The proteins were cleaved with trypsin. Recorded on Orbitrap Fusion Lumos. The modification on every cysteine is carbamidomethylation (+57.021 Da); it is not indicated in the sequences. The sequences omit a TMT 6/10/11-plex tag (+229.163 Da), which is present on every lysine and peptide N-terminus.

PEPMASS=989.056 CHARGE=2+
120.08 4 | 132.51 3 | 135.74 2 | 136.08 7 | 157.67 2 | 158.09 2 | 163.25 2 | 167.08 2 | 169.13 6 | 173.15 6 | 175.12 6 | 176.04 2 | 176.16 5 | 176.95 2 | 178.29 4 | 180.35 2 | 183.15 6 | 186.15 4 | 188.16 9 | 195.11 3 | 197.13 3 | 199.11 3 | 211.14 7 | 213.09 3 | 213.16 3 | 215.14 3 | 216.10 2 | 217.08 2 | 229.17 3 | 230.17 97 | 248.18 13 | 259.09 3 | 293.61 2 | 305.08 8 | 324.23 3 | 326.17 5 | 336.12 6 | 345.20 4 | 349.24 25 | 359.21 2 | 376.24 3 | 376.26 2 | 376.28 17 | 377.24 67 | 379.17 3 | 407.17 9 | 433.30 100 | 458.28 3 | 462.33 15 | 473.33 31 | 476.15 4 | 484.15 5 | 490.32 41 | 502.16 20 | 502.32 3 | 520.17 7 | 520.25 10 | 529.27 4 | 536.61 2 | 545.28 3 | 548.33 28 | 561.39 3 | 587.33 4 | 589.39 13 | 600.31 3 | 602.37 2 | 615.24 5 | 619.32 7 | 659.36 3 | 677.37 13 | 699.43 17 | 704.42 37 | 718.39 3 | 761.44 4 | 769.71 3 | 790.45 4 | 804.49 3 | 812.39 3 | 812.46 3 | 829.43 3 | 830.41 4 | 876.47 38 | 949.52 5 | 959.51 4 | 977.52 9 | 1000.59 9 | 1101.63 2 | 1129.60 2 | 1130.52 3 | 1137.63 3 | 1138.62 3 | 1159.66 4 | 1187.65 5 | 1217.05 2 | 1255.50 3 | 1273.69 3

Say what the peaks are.
y1: 376.28
y2: 433.30
y3: 548.33
y4: 677.37
y5: 790.45
y7: 1000.59
y8: 1101.63
y10: 1273.69
b1: 377.24
b2: 490.32
b3: 589.39
b4: 704.42
b5: 761.44
b6: 876.47
b7: 977.52
b9: 1187.65
y4-H2O: 659.36
b7-H2O: 959.51
a1: 349.24
a2: 462.33
a3: 561.39
a7: 949.52
a9: 1159.66
int(PL-CO): 183.15
int(TP): 199.11
int(PL): 211.14
int(IV): 213.16
int(DT): 217.08
int(PLI): 324.23
immonium F: 120.08
tag ion: 230.17

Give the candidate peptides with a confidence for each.
FIVDGDTPLIEN[+0.9840]GK
Estimated probability: 0.99
Also possible: none in contention

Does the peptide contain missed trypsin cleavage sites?
No missed cleavages.

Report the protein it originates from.
Unconventional myosin-Id (Myo1d, Q5SYD0), residues 282 to 295.

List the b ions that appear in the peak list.
b1, b2, b3, b4, b5, b6, b7 and b9.